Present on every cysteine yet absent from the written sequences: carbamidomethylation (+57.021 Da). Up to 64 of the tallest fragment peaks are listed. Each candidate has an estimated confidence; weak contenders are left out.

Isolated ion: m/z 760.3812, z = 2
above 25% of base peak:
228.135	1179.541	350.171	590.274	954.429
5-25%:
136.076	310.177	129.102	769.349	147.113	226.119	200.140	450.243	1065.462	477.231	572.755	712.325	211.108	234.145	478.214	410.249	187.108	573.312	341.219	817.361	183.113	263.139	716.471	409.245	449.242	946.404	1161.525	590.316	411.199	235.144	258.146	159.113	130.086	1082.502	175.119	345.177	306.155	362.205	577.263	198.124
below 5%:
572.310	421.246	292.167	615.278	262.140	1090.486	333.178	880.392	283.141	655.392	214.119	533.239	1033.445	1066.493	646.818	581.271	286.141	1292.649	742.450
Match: LNLPQGQGPHDESK, secure, 99%
Chemical formula: C64H102N20O23
Theoretical neutral mass: 1518.7427 Da
Protein match: DnaJ homolog subfamily C member 13 (DNAJC13, O75165)
Protein positions: 1306-1319
Precursor neutral mass: 1518.748 Da
Residues whose order the peaks leave open: L1-N2, P4-Q5, G6-Q7, D11-E12
Labelled peaks:
y1-H2O 129.102
y1-NH3 130.086
y1 147.113
internal PQ-CO 198.124
a2 200.140
b2-NH3 211.108
internal PQ 226.119
b2 228.135
y2 234.145
internal PQG 283.141
b3 341.219
y3-H2O 345.177
internal PQGQ 411.199
b4-NH3 421.246
y4 478.214
y10-NH3^2+ 533.239
y11-H2O^2+ 581.271
y11^2+ 590.274
y5 615.278
y12^2+ 646.818
y6 712.325
y7 769.349
y9 954.429
y10-NH3 1065.462
y11-H2O 1161.525
y11 1179.541

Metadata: This sample is of Homo sapiens origin. Sample conditions: clinical group: histologically normal; time: adult; material: monocytes; extract: basic reversed-phase peptide fractionation; method: basic reversed-phase fractionation, LTQ Orbitrap Elite; fraction: 19. Fragmentation used: HCD.